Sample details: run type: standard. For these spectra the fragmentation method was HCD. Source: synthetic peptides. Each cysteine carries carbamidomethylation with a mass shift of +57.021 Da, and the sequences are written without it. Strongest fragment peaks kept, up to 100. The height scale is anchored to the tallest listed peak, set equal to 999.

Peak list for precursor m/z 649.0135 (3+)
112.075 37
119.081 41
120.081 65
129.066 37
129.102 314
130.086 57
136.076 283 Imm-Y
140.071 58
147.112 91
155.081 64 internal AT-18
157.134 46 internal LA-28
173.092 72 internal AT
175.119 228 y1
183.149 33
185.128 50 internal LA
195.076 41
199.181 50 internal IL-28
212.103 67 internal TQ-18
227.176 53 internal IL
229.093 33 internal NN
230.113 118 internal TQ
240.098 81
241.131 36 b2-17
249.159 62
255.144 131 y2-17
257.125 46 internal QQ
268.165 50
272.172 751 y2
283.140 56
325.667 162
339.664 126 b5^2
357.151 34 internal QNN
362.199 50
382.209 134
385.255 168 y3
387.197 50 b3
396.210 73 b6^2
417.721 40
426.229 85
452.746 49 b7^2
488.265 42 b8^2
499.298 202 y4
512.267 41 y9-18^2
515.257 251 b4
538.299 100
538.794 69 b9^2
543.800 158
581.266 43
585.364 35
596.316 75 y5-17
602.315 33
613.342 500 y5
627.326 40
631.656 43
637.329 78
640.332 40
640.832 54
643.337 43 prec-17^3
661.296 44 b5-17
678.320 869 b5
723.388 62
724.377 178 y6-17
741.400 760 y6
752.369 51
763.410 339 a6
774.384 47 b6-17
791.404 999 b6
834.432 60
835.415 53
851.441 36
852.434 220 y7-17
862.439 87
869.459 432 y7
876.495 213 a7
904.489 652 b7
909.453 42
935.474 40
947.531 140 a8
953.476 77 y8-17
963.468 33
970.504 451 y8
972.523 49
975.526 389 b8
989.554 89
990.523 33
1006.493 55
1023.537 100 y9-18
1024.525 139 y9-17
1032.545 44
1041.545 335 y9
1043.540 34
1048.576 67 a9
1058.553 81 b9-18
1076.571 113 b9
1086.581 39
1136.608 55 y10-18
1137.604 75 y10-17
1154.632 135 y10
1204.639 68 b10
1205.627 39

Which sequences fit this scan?
#1 TREQYILATQQNNLPR [firm, 99%]

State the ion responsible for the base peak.
That's b6 at m/z 791.404, in other words the first 6 residues (TREQYI), charge 1+.

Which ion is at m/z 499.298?
m/z 499.298 is labelled y4, which refers to the last 4 residues (NLPR), charge 1+.